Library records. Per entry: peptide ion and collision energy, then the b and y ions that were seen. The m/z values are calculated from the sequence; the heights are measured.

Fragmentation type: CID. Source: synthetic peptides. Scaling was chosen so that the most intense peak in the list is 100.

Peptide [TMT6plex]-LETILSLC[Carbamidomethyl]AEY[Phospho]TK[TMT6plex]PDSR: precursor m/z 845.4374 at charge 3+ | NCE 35
262.1510	19	y_2
343.2543	30	b_1
377.1779	14	y_3
416.2479	3	y_5^2
466.7718	1	y_6^2
472.2969	49	b_2
474.2307	11	y_4
573.3445	32	b_3
588.2866	9	y_7^2
652.8079	3	y_8^2
686.4286	67	b_4
688.3265	11	y_9^2
768.3418	8	y_10^2
799.5127	30	b_5
824.8838	77	y_11^2
831.4886	35	y_5
868.3998	10	y_12^2
886.5447	8	b_6
924.9418	6	y_13^2
932.5363	11	y_6
981.4839	16	y_14^2
999.6288	5	b_7
1031.0408	34	b_13^2
1032.0077	18	y_15^2
1096.5291	8	y_16^2
1137.0807	100	b_15^2
1159.6594	9	b_8
1175.5659	4	y_7
1180.5967	14	b_16^2
1230.6965	3	b_9
1304.6085	1	y_8
1359.7391	5	b_10
1375.6456	3	y_9
1535.6763	7	y_10

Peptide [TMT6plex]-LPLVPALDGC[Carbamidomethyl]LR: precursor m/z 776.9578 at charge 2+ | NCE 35
343.2543	34	b_1
505.2551	36	y_4
553.3911	9	b_3
605.8343	1	y_11^2
620.2820	2	y_5
652.4595	26	b_4
733.3661	2	y_6
749.5123	3	b_5
820.5494	2	b_6
901.4560	33	y_8
933.6335	2	b_7
1000.5244	4	y_9
1048.6604	24	b_8
1113.6085	2	y_10
1210.6613	100	y_11
1265.7125	1	b_10
1378.7966	2	b_11

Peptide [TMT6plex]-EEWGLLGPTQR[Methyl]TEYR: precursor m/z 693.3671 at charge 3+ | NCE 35
338.1823	32	y_2
359.2128	3	b_1
488.2554	8	b_2
532.7778	1	y_8^2
561.2885	2	y_9^2
568.2725	4	y_4
617.8306	1	y_10^2
674.3347	5	b_3
702.8834	2	y_12^2
731.3562	13	b_4
755.9144	3	b_11^2
795.9230	15	y_13^2
806.4382	6	b_12^2
844.4402	19	b_5
860.4443	8	y_14^2
870.9595	100	b_13^2
952.4912	14	b_14^2
957.5243	10	b_6
1014.5458	7	b_7

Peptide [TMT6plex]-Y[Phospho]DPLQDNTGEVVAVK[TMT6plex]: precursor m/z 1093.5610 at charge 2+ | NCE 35
376.2757	34	y_1
473.1999	15	b_1
475.3441	16	y_2
516.3185	9	y_8^2
546.3813	36	y_3
573.3400	2	y_9^2
588.2268	100	b_2
645.4497	17	y_4
685.2796	4	b_3
744.5181	18	y_5
751.4248	1	y_12^2
798.3636	20	b_4
799.9512	1	y_13^2
857.4647	6	y_14^2
873.5607	5	y_6
926.4222	24	b_5
930.5822	20	y_7
1031.6299	22	y_8
1041.4492	84	b_6
1145.6727	68	y_9
1155.4921	10	b_7
1256.5398	4	b_8
1260.6997	20	y_10
1313.5613	3	b_9
1388.7583	16	y_11
1442.6039	13	b_10
1501.8423	1	y_12
1541.6722	14	b_11
1598.8951	83	y_13
1640.7406	22	b_12
1711.7777	10	b_13
1713.9220	9	y_14
1810.8462	23	b_14

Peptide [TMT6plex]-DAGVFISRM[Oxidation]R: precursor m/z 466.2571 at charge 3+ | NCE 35
345.1971	33	b_1
526.7871	67	y_9^2
538.3085	33	b_8^2
572.3242	100	b_4
719.3926	67	b_5

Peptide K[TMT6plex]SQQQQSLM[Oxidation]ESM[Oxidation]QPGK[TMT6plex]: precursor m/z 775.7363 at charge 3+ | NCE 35
329.7079	2	y_4^2
351.2108	1	b_4^2
376.2757	9	y_1
403.2256	1	y_5^2
433.2972	4	y_2
445.2972	2	b_2
511.2629	1	y_7^2
522.7854	2	b_7^2
530.3500	92	y_3
573.3558	4	b_3
579.3275	9	b_8^2
584.7806	7	y_8^2
641.3226	12	y_9^2
652.8452	11	b_9^2
658.4086	17	y_4
684.8387	6	y_10^2
701.4144	7	b_4
717.3665	19	b_10^2
748.8680	23	y_11^2
760.8824	16	b_11^2
805.4440	6	y_5
829.4730	2	b_5
834.4001	18	b_12^2
876.9265	2	y_13^2
892.4760	9	y_6
898.4294	100	b_13^2
940.9558	1	y_14^2
946.9558	2	b_14^2
957.5315	5	b_6
975.4666	4	b_15^2
1021.5186	7	y_7
1044.5636	2	b_7
1157.6476	4	b_8
1168.5540	4	y_8
1304.6830	2	b_9
1433.7256	2	b_10
1520.7576	1	b_11

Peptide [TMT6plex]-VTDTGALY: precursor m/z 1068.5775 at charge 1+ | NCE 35
329.2386	6	b_1
430.2863	5	b_2
545.3132	55	b_3
646.3609	13	b_4
703.3824	27	b_5
774.4195	92	b_6
887.5035	100	b_7

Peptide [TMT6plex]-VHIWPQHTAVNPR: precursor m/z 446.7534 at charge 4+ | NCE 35
233.6524	8	b_2^2
272.1717	13	y_2
290.1944	16	b_3^2
329.2386	13	b_1
340.5175	2	y_9^3
376.5486	18	b_7^3
383.2341	79	b_4^2
386.2146	8	y_3
397.7170	7	y_7^2
402.5440	4	y_10^3
410.2311	40	b_8^3
431.7605	4	b_5^2
433.9102	34	b_9^3
440.2387	2	y_11^3
461.7463	2	y_8^2
466.2975	100	b_2
466.9330	28	b_10^3
485.2831	21	y_4
485.9250	6	y_12^3
495.7898	11	b_6^2
504.9473	4	b_11^3
510.2727	48	y_9^2
537.2982	2	b_12^3
556.3202	21	y_5
564.3192	14	b_7^2
579.3816	35	b_3
603.3123	31	y_10^2
614.8431	2	b_8^2
657.3679	9	y_6
659.8544	4	y_11^2
765.4609	6	b_4
794.4268	4	y_7

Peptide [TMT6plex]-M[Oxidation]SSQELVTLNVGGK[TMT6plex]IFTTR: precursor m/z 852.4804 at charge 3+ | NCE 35
808.3708	33	b_5
817.9932	100	y_13^2
1090.1178	67	y_18^2
1108.6676	33	y_8

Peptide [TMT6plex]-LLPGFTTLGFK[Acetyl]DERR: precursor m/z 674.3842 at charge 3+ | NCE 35
230.6350	30	y_3^2
288.1484	1	y_4^2
331.2201	18	y_2
343.2543	33	b_1
373.2012	2	y_5^2
446.7354	6	y_6^2
456.3383	60	b_2
460.2627	8	y_3
475.2462	7	y_7^2
531.7881	8	y_8^2
553.3911	1	b_3
575.2896	5	y_4
582.3120	6	y_9^2
610.4125	31	b_4
632.8359	3	y_10^2
706.3701	3	y_11^2
723.9315	3	b_11^2
734.8808	9	y_12^2
745.3951	1	y_5
757.4810	30	b_5
783.4072	100	y_13^2
839.9492	49	y_14^2
858.5287	12	b_6
892.4636	2	y_6
924.0168	58	b_14^2
949.4850	4	y_7
959.5764	17	b_7
1072.6604	11	b_8
1129.6819	7	b_9
1276.7502	5	b_10
1561.8827	11	b_12
1690.9253	6	b_13